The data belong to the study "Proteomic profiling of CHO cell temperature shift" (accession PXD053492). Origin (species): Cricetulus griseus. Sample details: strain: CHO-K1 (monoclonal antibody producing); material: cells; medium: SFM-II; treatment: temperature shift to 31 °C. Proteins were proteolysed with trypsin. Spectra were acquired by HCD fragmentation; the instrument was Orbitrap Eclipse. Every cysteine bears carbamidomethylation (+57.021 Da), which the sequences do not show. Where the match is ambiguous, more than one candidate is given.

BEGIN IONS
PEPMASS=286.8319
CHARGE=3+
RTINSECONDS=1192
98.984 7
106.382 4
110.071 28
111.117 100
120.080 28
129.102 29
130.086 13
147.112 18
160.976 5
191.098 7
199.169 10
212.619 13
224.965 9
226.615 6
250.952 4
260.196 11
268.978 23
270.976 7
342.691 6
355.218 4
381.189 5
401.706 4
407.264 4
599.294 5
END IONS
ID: HKDAFLK
How sure: 0.98
Elemental formula: C40H63N11O10 | Matched intensity: 44% | Precursor neutral mass: 857.474 Da | Order taken from the database: H1-D3
Explained peaks: 147.112 is y1 +K; 260.196 is y2 +L; 407.264 is y3 +F; 381.189 is b3 +HKD; 191.098 is b3++; 226.615 is b4++ +A; 599.294 is b5 +F; 129.102 is y1-H2O; 130.086 is y1-NH3; 110.071 is imm H; 120.080 is imm F